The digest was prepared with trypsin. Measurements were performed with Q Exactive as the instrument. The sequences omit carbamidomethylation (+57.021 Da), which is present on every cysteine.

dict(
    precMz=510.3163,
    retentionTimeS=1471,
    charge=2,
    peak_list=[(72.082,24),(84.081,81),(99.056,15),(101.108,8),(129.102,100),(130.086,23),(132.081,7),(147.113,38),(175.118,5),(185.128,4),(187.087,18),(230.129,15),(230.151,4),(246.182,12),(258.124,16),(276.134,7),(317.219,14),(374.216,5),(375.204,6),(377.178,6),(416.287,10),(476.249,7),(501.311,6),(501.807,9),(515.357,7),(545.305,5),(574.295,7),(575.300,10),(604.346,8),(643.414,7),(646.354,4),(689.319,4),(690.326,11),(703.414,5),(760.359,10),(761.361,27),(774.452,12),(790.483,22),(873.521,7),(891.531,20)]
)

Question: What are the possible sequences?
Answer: KTFQVVAVK
Estimated probability: 99%

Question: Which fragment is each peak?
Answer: 147.113 (y1 +K) | 246.182 (y2 +V) | 317.219 (y3 +A) | 416.287 (y4 +V) | 515.357 (y5 +V) | 643.414 (y6 +Q) | 790.483 (y7 +F) | 891.531 (y8 +T) | 230.151 (b2 +KT) | 604.346 (b5 +FQV) | 703.414 (b6 +V) | 774.452 (b7 +A) | 873.521 (b8 +V) | 129.102 (y1-18) | 130.086 (y1-17) | 101.108 (a1) | 501.311 (precursor-18^2) | 501.807 (precursor-17^2) | 375.204 (int. FQV) | 476.249 (int. TFQV) | 72.082 (imm. V) | 84.081 (imm. K-17)
Probable co-eluting peptide: AWADAEAAGR (2+, m/z 509.24): 175.118 (y1) | 258.124 (b2) | 374.216 (y4) | 574.295 (y6) | 689.319 (y7) | 760.359 (y8)